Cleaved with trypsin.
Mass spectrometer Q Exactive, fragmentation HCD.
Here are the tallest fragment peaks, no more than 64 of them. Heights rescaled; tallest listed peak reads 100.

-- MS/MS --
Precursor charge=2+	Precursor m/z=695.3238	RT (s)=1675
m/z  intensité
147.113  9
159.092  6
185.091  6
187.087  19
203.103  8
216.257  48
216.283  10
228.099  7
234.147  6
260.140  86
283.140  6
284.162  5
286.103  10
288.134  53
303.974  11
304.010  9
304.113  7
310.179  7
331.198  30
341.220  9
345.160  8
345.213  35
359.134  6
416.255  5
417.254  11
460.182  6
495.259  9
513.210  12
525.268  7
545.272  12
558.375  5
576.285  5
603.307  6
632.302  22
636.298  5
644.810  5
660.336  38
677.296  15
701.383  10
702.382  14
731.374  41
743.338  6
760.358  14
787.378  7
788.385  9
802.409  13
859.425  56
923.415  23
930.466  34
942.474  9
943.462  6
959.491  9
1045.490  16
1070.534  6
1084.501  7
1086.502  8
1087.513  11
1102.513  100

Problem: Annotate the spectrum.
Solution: 147.113 y_1 | 159.092 imm W | 185.091 int. PS | 234.147 y_2 | 260.140 a_2 | 288.134 b_2 | 331.198 y_3 | 345.160 b_3 | 359.134 int. WGD | 460.182 b_4 | 513.210 b_5-H2O | 603.307 y_7 | 636.298 y_15-NH3(2+) | 644.810 y_15(2+) | 660.336 y_8 | 731.374 y_9 | 802.409 y_10 | 859.425 y_11 | 930.466 y_12 | 1045.490 y_13 | 1084.501 y_14-H2O | 1102.513 y_14

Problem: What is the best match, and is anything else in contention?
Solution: TWGDAGAAGGGGTPSK (99%)

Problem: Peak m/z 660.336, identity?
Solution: The ion at m/z 660.336 is y_8, corresponding to the last 8 residues (GGGGTPSK), charge 1+.

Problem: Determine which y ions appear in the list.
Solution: y1, y2, y3, y7, y8, y9, y10, y11, y12, y13, y14 and y15.

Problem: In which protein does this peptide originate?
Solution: cAMP-dependent protein kinase type II-beta regulatory subunit (PRKAR2B, P31322), residues 57 to 72.

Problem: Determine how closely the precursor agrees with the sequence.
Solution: The error is +0.7 ppm, given a calculated m/z of 695.3233.